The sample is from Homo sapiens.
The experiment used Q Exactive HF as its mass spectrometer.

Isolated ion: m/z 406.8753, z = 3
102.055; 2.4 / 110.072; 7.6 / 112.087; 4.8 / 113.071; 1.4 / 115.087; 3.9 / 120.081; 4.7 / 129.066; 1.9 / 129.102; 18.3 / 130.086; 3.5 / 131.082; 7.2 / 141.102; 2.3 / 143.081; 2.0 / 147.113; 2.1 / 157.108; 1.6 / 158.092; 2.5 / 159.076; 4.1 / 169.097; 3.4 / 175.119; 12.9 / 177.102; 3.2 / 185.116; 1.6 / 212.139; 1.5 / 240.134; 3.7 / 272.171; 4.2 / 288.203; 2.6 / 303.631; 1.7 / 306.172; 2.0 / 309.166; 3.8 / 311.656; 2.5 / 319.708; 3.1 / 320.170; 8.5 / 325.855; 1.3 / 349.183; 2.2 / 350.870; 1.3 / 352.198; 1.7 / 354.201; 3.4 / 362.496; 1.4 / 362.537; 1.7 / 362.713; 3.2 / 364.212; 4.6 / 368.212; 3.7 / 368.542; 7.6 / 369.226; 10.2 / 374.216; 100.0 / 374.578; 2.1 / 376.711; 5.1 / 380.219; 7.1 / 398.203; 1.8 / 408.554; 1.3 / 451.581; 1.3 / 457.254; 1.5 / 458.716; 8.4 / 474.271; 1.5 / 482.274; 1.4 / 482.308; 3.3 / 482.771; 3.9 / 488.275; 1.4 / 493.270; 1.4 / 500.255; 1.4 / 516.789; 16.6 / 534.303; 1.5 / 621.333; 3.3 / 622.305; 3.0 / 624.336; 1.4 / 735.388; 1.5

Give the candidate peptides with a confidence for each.
AGS(+79.97)RERIPPR
Confidence: confident, 99%

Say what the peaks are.
374.216 precursor-H3PO4^3+, 175.119 y1, 369.226 y3, 320.170 b6-H3PO4^2+, 376.711 b7-H3PO4^2+, 112.087 imm. R-NH3, 272.171 y2, 482.308 y4, 319.708 y5^2+, 158.092 y1-NH3, 102.055 imm. E, 129.066 b2, 352.198 y3-NH3, 157.108 y1-H2O, 185.116 y3^2+

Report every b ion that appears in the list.
b2.